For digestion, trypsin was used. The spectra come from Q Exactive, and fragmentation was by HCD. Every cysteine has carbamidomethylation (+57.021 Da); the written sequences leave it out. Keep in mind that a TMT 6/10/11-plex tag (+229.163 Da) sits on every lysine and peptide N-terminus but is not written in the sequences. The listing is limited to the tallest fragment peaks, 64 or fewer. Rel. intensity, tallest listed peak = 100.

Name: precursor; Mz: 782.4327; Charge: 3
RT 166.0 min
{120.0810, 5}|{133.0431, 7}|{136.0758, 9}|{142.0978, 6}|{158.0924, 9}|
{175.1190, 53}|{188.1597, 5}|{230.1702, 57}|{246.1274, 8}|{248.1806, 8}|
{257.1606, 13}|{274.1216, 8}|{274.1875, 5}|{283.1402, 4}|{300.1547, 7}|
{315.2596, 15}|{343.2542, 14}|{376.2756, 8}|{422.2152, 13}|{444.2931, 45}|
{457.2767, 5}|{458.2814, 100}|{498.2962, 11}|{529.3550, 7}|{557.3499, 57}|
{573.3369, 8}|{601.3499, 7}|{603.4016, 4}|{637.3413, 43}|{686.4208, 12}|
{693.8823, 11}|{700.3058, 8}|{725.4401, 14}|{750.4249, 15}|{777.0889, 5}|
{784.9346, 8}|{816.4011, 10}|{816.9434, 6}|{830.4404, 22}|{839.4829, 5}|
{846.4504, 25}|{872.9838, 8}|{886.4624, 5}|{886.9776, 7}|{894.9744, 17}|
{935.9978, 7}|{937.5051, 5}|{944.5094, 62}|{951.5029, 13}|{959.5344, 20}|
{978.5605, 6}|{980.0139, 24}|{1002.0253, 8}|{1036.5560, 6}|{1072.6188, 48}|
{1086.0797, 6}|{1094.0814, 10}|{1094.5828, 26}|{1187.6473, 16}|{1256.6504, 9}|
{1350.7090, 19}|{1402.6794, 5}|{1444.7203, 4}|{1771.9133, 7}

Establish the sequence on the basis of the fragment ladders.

The neutral mass is 2344.276 Da for the 3+ precursor at m/z 782.4327.

y ladder as read from the C-terminus, with water plus a proton (19.018) as the base:
y1 175.1190: +156.1012 = R
y2 274.1875: +99.0685 = V
y4 444.2931: +170.1056 = a gap that fits A + V, or G + L/I (order open)
y5 573.3369: +129.0438 = E
y6 686.4208: +113.0839 = L/I
y7 846.4504: +160.0296 = C(+57.02)
y8 959.5344: +113.0840 = L/I
y9 1072.6188: +113.0844 = L/I
y10 1187.6473: +115.0285 = D
y11 1350.7090: +163.0617 = Y
Final y -> MH+: 994.57 = an unread stretch

We read the b series from the N-terminus, starting from a proton (1.007):
b1 343.2542: +342.2469 = L/I with the terminal +229.16
b2 458.2814: +115.0272 = D
b3 557.3499: +99.0685 = V
b5 725.4401: +168.0902 = a gap that fits A + P (order open)
b6 839.4829: +114.0428 = N

The complement of y 1350.7090 lies 156.10 from b 839.4829: R

Together the steps give LDV[168.0902 Da]NRYDLLCLE[170.1056 Da]VR, with each open stretch written as its mass. L is written for L/I.

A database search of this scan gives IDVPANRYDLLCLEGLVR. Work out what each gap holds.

The gap of 168.0902 is PA, calculated 168.090.
The gap of 170.1056 is GL, calculated 170.106.
The peptide's calculated mass is 2344.278 Da.

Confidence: very high
Peak assignments: 133.04 Imm-C(cam), 136.08 Imm-Y, 158.09 y1-NH3, 175.12 y1, 230.17 tag ion, 246.13 int LC-CO, 257.16 y2-NH3, 274.12 int LC, 274.19 y2, 283.14 int PAN, 300.15 int LEG, 315.26 a1, 343.25 b1, 444.29 y4, 458.28 b2, 498.30 b7++, 529.36 a3, 557.35 b3, 573.34 y5, 637.34 b9++, 686.42 y6, 693.88 b10++, 725.44 b5, 750.42 b11++, 830.44 b12++, 839.48 b6, 846.45 y7, 886.46 y15-NH3++, 886.98 b13++, 894.97 y15++, 936.00 y16-NH3++, 944.51 y16++, 951.50 b14++, 959.53 y8, 978.56 b7-NH3, 980.01 b15++, 1002.03 y17++, 1036.56 b16++, 1072.62 y9, 1187.65 y10, 1256.65 b9-NH3, 1350.71 y11, 1771.91 y15-NH3